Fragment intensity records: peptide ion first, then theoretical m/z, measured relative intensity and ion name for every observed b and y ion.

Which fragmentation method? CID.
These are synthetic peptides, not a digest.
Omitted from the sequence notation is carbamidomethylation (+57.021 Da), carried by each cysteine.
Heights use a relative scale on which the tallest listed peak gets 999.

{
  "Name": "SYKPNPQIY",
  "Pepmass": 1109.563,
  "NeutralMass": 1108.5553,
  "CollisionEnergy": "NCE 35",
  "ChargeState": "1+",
  "masses": [476.25, 520.28, 590.29, 634.32, 687.35, 731.37, 815.40, 859.47, 928.49, 1022.53],
  "heights": [20, 500, 230, 40, 30, 999, 130, 330, 869, 10],
  "ion": ["b4+", "y4+", "b5+", "y5+", "b6+", "y6+", "b7+", "y7+", "b8+", "y8+"]
}

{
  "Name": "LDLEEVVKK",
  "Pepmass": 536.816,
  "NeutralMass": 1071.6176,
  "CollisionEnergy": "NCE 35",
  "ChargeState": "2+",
  "masses": [229.12, 275.21, 342.20, 374.28, 422.76, 471.24, 473.34, 480.27, 600.29, 602.39, 699.36, 731.43, 798.42, 844.51, 926.52, 959.54],
  "heights": [100, 60, 40, 60, 999, 80, 100, 350, 30, 320, 90, 350, 90, 420, 20, 120],
  "ion": ["b2+", "y2+", "b3+", "y3+", "y7++", "b4+", "y4+", "y8++", "b5+", "y5+", "b6+", "y6+", "b7+", "y7+", "b8+", "y8+"]
}

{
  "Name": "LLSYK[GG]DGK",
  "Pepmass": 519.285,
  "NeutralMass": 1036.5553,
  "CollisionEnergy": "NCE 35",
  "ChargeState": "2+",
  "masses": [204.13, 227.18, 314.21, 319.16, 406.20, 462.74, 561.30, 719.41, 724.36, 811.39, 834.44, 891.46, 924.48],
  "heights": [80, 230, 40, 50, 130, 140, 100, 40, 110, 999, 100, 20, 40],
  "ion": ["y2+", "b2+", "b3+", "y3+", "y6++", "y7++", "y4+", "b5+", "y5+", "y6+", "b6+", "b7+", "y7+"]
}

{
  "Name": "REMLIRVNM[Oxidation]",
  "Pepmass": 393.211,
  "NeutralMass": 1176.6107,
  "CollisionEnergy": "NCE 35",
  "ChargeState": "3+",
  "masses": [166.05, 265.64, 280.10, 286.15, 322.18, 324.68, 379.16, 381.22, 400.23, 417.19, 449.77, 506.79, 530.28, 535.27, 648.35],
  "heights": [190, 50, 40, 20, 60, 30, 60, 140, 250, 150, 120, 999, 150, 80, 40],
  "ion": ["y1+", "b4++", "y2+", "b2+", "b5++", "y5++", "y3+", "y6++", "b6++", "b3+", "b7++", "b8++", "b4+", "y4+", "y5+"]
}

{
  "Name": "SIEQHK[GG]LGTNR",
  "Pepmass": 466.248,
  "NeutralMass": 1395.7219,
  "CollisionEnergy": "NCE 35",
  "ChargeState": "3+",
  "masses": [201.12, 330.17, 390.21, 401.73, 419.21, 447.23, 470.26, 475.76, 504.27, 534.29, 560.32, 595.28, 598.81, 655.35],
  "heights": [90, 20, 20, 50, 50, 280, 20, 40, 20, 60, 50, 20, 999, 20],
  "ion": ["b2+", "b3+", "y3+", "y6++", "b6++", "y4+", "y7++", "b7++", "b8++", "y8++", "y5+", "b5+", "y9++", "y10++"]
}

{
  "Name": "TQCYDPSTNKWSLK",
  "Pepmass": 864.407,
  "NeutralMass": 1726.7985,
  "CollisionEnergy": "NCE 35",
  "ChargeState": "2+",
  "masses": [260.20, 347.23, 390.14, 438.75, 482.27, 530.79, 533.31, 553.21, 661.40, 668.23, 669.84, 734.81, 749.85, 765.29, 775.45, 791.35, 813.88, 852.32, 876.49, 953.37, 963.53, 1060.58, 1175.61, 1338.67, 1381.58, 1468.62, 1498.70, 1581.70],
  "heights": [20, 20, 80, 270, 20, 20, 80, 30, 30, 280, 70, 30, 270, 30, 70, 40, 20, 10, 20, 40, 20, 999, 110, 80, 20, 20, 30, 20],
  "ion": ["y2+", "y3+", "b3+", "y7++", "y8++", "y9++", "y4+", "b4+", "y5+", "b5+", "y11++", "b12++", "y12++", "b6+", "y6+", "b13++", "y13++", "b7+", "y7+", "b8+", "y8+", "y9+", "y10+", "y11+", "b11+", "b12+", "y12+", "b13+"]
}